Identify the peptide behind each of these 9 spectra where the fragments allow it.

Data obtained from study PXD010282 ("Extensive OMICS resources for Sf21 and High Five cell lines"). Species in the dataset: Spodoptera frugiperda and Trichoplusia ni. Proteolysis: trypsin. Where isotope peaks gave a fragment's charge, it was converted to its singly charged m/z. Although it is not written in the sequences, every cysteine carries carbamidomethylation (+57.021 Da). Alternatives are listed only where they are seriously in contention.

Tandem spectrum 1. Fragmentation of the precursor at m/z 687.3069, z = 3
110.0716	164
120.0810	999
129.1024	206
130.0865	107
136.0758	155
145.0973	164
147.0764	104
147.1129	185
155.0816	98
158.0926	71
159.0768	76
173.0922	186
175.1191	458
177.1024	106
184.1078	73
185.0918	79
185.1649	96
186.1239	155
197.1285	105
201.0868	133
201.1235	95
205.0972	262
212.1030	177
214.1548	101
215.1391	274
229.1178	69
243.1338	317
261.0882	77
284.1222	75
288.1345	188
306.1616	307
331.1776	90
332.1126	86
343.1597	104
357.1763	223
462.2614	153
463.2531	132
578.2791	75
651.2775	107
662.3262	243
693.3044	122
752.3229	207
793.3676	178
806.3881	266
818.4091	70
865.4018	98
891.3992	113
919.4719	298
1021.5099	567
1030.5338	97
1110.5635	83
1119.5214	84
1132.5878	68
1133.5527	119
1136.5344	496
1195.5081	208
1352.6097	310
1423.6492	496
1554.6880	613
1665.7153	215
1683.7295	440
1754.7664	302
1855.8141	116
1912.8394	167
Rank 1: unassigned

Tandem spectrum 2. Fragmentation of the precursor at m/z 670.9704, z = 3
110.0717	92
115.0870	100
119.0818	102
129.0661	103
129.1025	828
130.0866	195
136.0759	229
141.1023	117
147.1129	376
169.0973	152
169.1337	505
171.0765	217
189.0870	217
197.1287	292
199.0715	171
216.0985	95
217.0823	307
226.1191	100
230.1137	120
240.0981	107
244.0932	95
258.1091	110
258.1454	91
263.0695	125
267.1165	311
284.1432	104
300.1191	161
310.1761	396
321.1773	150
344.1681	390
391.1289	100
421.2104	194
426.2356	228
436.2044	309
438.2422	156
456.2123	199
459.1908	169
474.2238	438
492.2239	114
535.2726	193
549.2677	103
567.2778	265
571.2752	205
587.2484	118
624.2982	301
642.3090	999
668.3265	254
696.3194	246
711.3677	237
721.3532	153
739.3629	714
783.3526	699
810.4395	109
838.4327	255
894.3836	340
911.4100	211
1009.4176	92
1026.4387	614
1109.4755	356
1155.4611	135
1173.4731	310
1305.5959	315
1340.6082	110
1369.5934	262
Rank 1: TDKEPAPVM(ox)DQSEEQYK
Assignment confidence: 0.99
Competing matches: nothing close
PTMs: oxidation on M9 | Formula: C84H131N21O34S | Error: +0.3 ppm | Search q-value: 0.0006 | Residues whose order the peaks leave open: T1-D2, K3-E4, E14-Q15
What each peak is:
147.1129: y1
310.1761: y2
567.2778: y4
284.1432: y4++
696.3194: y5
783.3526: y6
911.4100: y7
456.2123: y7++
1026.4387: y8
1173.4731: y9
1369.5934: y11
217.0823: b2
474.2238: b4
571.2752: b5
642.3090: b6
739.3629: b7
838.4327: b8
129.1025: y1-H2O
130.0866: y1-NH3
421.2104: y3-NH3
549.2677: y4-H2O
894.3836: y7-NH3
1009.4176: y8-NH3
1109.4755: y9-CH4SO
1155.4611: y9-H2O
1305.5959: y11-CH4SO
199.0715: b2-H2O
624.2982: b6-H2O
721.3532: b7-H2O
189.0870: a2
711.3677: a7
810.4395: a8
141.1023: PA-CO internal
169.0973: PA internal
169.1337: PV-CO internal
197.1287: PV internal
216.0985: QS internal
230.1137: EQ-CO internal
240.0981: EQ-H2O internal
244.0932: DQ internal
258.1091: EQ internal
258.1454: KE internal
263.0695: M(ox)D internal
391.1289: M(ox)DQ internal
426.2356: KEPA internal
459.1908: PVM(ox)D internal
587.2484: PVM(ox)DQ internal
136.0759: imm(Y)

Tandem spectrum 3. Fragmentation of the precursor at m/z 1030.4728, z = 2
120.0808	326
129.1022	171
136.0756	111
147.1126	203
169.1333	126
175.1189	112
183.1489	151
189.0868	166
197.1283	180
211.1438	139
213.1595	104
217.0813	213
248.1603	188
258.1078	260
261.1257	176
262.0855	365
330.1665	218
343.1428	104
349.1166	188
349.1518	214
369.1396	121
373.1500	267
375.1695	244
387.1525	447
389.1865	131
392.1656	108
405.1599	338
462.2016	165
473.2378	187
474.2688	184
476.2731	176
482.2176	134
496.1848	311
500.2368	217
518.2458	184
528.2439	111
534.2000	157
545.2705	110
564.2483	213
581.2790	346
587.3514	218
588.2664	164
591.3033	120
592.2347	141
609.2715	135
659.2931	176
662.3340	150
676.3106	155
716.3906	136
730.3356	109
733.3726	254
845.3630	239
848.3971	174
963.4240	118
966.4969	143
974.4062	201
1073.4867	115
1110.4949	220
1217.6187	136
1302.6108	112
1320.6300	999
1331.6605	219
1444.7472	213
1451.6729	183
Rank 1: FSNM(ox)LMPIFDEAADEVSK
Assignment confidence: 0.90
Competing matches: nothing close
PTMs: oxidation on M4 | Formula: C90H138N20O31S2 | Error: +1.6 ppm | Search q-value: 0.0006 | Residues whose order the peaks leave open: F1-N3, P7-I8, E11-S17
What each peak is:
147.1126: y1
848.3971: y8
963.4240: y9
482.2176: y9++
1110.4949: y10
1320.6300: y12
1451.6729: y13
349.1518: b3
496.1848: b4
609.2715: b5
129.1022: y1-H2O
1302.6108: y12-H2O
545.2705: b5-CH4SO
676.3106: b6-CH4SO
581.2790: a5
258.1078: AAD internal
349.1166: SNM(ox) internal
375.1695: NM(ox)L internal
387.1525: DEAA internal
392.1656: M(ox)LM internal
462.2016: SNM(ox)L internal
473.2378: PIFD internal
120.0808: imm(F)

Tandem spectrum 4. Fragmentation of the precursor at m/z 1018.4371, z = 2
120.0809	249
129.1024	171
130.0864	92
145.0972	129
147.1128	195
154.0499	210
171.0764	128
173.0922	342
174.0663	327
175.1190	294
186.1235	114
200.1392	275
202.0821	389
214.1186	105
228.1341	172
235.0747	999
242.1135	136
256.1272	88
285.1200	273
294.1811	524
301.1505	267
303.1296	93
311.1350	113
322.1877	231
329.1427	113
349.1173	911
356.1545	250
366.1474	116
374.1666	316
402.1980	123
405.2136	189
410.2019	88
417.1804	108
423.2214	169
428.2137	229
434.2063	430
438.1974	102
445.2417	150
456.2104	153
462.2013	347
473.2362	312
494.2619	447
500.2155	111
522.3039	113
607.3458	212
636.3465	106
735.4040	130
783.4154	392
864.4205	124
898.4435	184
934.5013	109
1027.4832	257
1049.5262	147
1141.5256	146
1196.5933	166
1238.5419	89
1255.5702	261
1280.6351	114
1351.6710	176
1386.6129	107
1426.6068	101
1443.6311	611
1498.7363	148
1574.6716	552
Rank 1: SM(ox)NIMGMNNEDFNSIFR
Assignment confidence: 0.99
Competing matches: nothing close
PTMs: oxidation on M2 | Formula: C84H130N24O29S3 | Error: -0.1 ppm | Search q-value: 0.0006 | Residues whose order the peaks leave open: S1-M2, S14-I15
What each peak is:
175.1190: y1
322.1877: y2
522.3039: y4
636.3465: y5
783.4154: y6
898.4435: y7
1027.4832: y8
1141.5256: y9
1255.5702: y10
1386.6129: y11
1443.6311: y12
1574.6716: y13
235.0747: b2
349.1173: b3
462.2013: b4
1238.5419: y10-NH3
1426.6068: y12-NH3
171.0764: b2-CH4SO
285.1200: b3-CH4SO
434.2063: a4
200.1392: NI-CO internal
202.0821: NS internal
228.1341: NI internal
120.0809: imm(F)

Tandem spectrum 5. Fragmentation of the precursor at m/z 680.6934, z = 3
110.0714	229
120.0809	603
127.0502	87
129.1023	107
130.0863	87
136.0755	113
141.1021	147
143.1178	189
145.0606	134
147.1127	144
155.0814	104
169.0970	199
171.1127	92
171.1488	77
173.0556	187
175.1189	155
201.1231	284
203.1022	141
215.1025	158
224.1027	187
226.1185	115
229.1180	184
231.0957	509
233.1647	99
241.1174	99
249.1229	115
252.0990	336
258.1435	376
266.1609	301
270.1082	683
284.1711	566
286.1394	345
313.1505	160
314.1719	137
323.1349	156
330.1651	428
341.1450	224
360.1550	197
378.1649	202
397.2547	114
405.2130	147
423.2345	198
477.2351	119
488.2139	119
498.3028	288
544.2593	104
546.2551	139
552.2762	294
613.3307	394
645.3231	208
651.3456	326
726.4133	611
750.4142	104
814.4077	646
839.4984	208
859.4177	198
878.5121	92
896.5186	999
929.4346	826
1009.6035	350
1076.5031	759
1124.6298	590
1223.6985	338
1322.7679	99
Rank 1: DGPAFTEVVDIGLLDTLHK
Assignment confidence: 0.99
Competing matches: nothing close
PTMs: none | Formula: C92H146N22O30 | Error: +0.4 ppm | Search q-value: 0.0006 | Residues whose order the peaks leave open: D1-G2, T6-E7
What each peak is:
147.1127: y1
284.1711: y2
397.2547: y3
498.3028: y4
613.3307: y5
726.4133: y6
839.4984: y7
896.5186: y8
1009.6035: y9
1124.6298: y10
1223.6985: y11
1322.7679: y12
173.0556: b2
270.1082: b3
341.1450: b4
488.2139: b5
129.1023: y1-H2O
130.0863: y1-NH3
266.1609: y2-H2O
878.5121: y8-H2O
252.0990: b3-H2O
323.1349: b4-H2O
145.0606: a2
313.1505: a4
141.1021: PA-CO internal
143.1178: IG-CO internal
155.0814: GP internal
169.0970: PA internal
171.1127: IG internal
201.1231: EV-CO internal
203.1022: TE-CO internal
215.1025: VD internal
226.1185: GPA internal
229.1180: EV internal
231.0957: TE internal
249.1229: FT internal
286.1394: DIG internal
314.1719: VVD internal
330.1651: TEV internal
360.1550: FTE-H2O internal
378.1649: FTE internal
477.2351: FTEV internal
546.2551: PAFTE internal
645.3231: PAFTEV internal
110.0714: imm(H)
120.0809: imm(F)

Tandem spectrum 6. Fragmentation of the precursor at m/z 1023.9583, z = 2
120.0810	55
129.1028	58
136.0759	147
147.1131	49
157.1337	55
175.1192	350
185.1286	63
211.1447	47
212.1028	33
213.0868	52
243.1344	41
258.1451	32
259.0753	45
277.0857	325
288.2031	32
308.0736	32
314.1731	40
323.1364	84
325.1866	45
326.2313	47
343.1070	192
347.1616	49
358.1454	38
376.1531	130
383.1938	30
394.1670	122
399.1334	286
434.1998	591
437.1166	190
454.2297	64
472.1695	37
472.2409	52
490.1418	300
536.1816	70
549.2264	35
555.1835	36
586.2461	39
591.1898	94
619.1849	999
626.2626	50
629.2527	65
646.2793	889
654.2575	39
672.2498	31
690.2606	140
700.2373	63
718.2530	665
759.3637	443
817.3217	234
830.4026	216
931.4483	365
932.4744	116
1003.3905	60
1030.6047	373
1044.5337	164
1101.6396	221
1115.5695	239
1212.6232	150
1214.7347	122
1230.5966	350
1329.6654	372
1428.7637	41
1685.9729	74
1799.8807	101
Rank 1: (pyro)-QACM(ox)EVVDAITALPDSGDR
Assignment confidence: 0.99
Competing matches: nothing close
PTMs: cyclisation to pyroglutamate on the N-terminus and oxidation on M4 | Formula: C83H135N23O33S2 | Error: -0.7 ppm | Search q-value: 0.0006 | Residues whose order the peaks leave open: Q1-C3, S16-D18
What each peak is:
175.1192: y1
434.1998: y4
549.2264: y5
646.2793: y6
759.3637: y7
830.4026: y8
931.4483: y9
1044.5337: y10
1115.5695: y11
1230.5966: y12
1329.6654: y13
343.1070: b3
490.1418: b4
619.1849: b5
718.2530: b6
817.3217: b7
1003.3905: b9
629.2527: y6-NH3
555.1835: b5-CH4SO
654.2575: b6-CH4SO
700.2373: b6-H2O
591.1898: a5
690.2606: a6
157.1337: AI-CO internal
185.1286: AI internal
211.1447: LP internal
213.0868: PD internal
259.0753: M(ox)E-H2O internal
277.0857: M(ox)E internal
308.0736: CM(ox) internal
314.1731: VVD internal
358.1454: M(ox)EV-H2O internal
376.1531: M(ox)EV internal
437.1166: CM(ox)E internal
472.1695: PDSGD internal
536.1816: CM(ox)EV internal

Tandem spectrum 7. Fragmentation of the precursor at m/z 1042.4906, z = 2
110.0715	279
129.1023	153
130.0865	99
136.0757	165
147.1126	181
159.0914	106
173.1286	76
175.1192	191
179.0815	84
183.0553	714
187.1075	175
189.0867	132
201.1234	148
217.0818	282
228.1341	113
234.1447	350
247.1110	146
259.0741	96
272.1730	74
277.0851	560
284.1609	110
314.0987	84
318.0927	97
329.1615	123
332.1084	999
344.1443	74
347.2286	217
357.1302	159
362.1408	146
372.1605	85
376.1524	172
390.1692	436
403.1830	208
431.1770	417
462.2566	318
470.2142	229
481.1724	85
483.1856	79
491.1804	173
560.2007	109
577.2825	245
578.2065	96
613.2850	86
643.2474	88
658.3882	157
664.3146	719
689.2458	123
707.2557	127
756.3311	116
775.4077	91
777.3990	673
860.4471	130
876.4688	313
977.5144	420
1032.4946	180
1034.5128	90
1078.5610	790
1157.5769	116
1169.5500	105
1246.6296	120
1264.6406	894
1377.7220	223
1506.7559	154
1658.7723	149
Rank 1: SEDVM(ox)ELWTTVLSDDLSK
Assignment confidence: 0.99
Competing matches: nothing close
PTMs: oxidation on M5 | Formula: C89H142N20O35S | Error: -0.0 ppm | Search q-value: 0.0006 | Residues whose order the peaks leave open: S1-E2
What each peak is:
147.1126: y1
234.1447: y2
347.2286: y3
462.2566: y4
577.2825: y5
664.3146: y6
777.3990: y7
876.4688: y8
977.5144: y9
1078.5610: y10
1264.6406: y11
1377.7220: y12
1506.7559: y13
217.0818: b2
332.1084: b3
431.1770: b4
578.2065: b5
707.2557: b6
129.1023: y1-H2O
130.0865: y1-NH3
1246.6296: y11-H2O
314.0987: b3-H2O
560.2007: b5-H2O
689.2458: b6-H2O
189.0867: a2
403.1830: a4
173.1286: TV-CO internal
201.1234: TV internal
247.1110: VM(ox) internal
259.0741: M(ox)E-H2O internal
277.0851: M(ox)E internal
318.0927: SDD internal
344.1443: EDV internal
362.1408: DVM(ox) internal
372.1605: M(ox)EL-H2O internal
376.1524: VM(ox)E internal
390.1692: M(ox)EL internal
491.1804: EDVM(ox) internal
159.0914: imm(W)

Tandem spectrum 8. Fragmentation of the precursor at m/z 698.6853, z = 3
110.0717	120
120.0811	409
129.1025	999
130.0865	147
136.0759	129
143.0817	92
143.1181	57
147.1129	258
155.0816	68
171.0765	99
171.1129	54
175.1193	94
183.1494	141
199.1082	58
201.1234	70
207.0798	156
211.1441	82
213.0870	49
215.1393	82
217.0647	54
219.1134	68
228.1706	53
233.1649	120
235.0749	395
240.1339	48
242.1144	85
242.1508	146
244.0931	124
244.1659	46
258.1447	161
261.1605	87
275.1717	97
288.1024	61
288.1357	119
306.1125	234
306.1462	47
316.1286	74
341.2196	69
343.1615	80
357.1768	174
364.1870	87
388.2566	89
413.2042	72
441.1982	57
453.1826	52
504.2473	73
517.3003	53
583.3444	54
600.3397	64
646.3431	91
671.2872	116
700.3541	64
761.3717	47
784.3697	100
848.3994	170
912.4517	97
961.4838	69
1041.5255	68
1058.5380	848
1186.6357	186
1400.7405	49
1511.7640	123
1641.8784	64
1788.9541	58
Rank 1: M(ox)SAFLQDVKPLSDEELQK
Assignment confidence: 0.99
Competing matches: nothing close
PTMs: oxidation on M1 | Formula: C91H148N22O32S | Error: -0.5 ppm | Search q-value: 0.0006 | Residues whose order the peaks leave open: M1-S2, L5-Q6, D7-V8
What each peak is:
147.1129: y1
275.1717: y2
388.2566: y3
517.3003: y4
646.3431: y5
761.3717: y6
848.3994: y7
961.4838: y8
1058.5380: y9
1186.6357: y10
1400.7405: y12
1641.8784: y14
1788.9541: y15
235.0749: b2
306.1125: b3
453.1826: b4
129.1025: y1-H2O
130.0865: y1-NH3
258.1447: y2-NH3
1041.5255: y9-NH3
1511.7640: y13-NH3
171.0765: b2-CH4SO
217.0647: b2-H2O
242.1144: b3-CH4SO
288.1024: b3-H2O
207.0798: a2
183.1494: PL-CO internal
201.1234: LS internal
211.1441: PL internal
219.1134: AF internal
228.1706: VK internal
233.1649: FL-CO internal
242.1508: LQ internal
244.0931: QD internal
261.1605: FL internal
288.1357: SAF-H2O internal
306.1462: SAF internal
343.1615: QDV internal
357.1768: LQD internal
413.2042: PLSD internal
504.2473: FLQD internal
671.2872: PLSDEE internal
120.0811: imm(F)

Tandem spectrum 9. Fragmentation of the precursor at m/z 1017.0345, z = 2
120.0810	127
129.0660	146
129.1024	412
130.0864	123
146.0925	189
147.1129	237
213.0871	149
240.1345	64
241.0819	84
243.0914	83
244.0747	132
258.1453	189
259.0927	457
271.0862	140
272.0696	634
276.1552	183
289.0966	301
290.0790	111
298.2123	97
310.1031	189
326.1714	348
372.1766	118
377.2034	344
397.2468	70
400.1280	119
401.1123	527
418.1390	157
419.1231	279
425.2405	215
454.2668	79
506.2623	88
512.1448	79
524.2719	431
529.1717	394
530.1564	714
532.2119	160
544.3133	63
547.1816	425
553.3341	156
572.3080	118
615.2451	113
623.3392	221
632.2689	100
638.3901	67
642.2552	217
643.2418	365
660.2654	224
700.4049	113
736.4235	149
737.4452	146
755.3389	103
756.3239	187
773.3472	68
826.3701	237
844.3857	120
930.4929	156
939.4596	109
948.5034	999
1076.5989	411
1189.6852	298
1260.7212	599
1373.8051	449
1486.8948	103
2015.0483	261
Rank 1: QCEEIIALKPDIVFTEK
Assignment confidence: 0.99
Competing matches: nothing close
PTMs: only the fixed ones | Formula: C91H149N21O29S | Error: -0.3 ppm | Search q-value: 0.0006 | Residues whose order the peaks leave open: Q1-C2, P10-D11
What each peak is:
147.1129: y1
276.1552: y2
377.2034: y3
524.2719: y4
623.3392: y5
736.4235: y6
948.5034: y8
1076.5989: y9
1189.6852: y10
1260.7212: y11
1373.8051: y12
1486.8948: y13
289.0966: b2
418.1390: b3
547.1816: b4
660.2654: b5
773.3472: b6
844.3857: b7
129.1024: y1-H2O
130.0864: y1-NH3
258.1453: y2-H2O
506.2623: y4-H2O
930.4929: y8-H2O
271.0862: b2-H2O
272.0696: b2-NH3
400.1280: b3-H2O
401.1123: b3-NH3
529.1717: b4-H2O
530.1564: b4-NH3
642.2552: b5-H2O
643.2418: b5-NH3
755.3389: b6-H2O
756.3239: b6-NH3
826.3701: b7-H2O
939.4596: b8-H2O
632.2689: a5
213.0871: PD internal
241.0819: EE-H2O internal
259.0927: EE internal
290.0790: CE internal
298.2123: IIA internal
326.1714: PDI internal
372.1766: EEI internal
419.1231: CEE internal
425.2405: PDIV internal
454.2668: LKPD internal
572.3080: PDIVF internal
120.0810: imm(F)